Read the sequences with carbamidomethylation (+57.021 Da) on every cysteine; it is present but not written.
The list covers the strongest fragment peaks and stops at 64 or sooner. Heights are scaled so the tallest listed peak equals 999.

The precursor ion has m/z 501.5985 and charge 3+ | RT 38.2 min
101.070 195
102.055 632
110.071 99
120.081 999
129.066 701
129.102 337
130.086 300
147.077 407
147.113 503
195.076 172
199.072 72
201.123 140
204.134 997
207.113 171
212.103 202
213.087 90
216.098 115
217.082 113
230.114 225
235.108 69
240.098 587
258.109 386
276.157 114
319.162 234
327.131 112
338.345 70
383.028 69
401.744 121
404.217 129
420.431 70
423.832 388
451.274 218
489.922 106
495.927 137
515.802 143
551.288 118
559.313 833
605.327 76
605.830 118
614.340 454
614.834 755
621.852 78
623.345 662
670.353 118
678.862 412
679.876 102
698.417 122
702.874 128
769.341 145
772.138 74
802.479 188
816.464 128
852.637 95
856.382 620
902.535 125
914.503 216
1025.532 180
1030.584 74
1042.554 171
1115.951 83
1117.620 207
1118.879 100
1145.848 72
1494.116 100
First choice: [Acetyl]-SQQSEVTRILDGK (prob. 0.99)
Formula: C62H107N19O24; Precursor error: +0.0 ppm; Share of listed intensity explained: 57%; Bonds covered: 8 of 12; Residues the ladder does not order: S1-Q2, T7-L10
Peak labels: 101.070 imm(Q), 102.055 a1, 129.102 y1-H2O, 130.086 y1-NH3, 147.113 y1, 199.072 internal SE-H2O, 201.123 internal VT, 204.134 y2, 216.098 internal QS, 217.082 internal SE, 230.114 a2, 240.098 b2-H2O, 258.109 b2, 319.162 y3, 401.744 y7^2+, 451.274 y8^2+, 495.927 precursor-NH3^3+, 515.802 y9^2+, 559.313 y10^2+, 614.340 y11-H2O^2+, 614.834 y11-NH3^2+, 623.345 y11^2+, 678.862 y12-NH3^2+, 802.479 y7, 1030.584 y9, 1117.620 y10

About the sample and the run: The material is from Homo sapiens. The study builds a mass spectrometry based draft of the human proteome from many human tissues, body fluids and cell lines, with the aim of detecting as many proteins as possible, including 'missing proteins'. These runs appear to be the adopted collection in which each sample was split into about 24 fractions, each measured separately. Proteolytic enzyme: trypsin. Frag. method: HCD.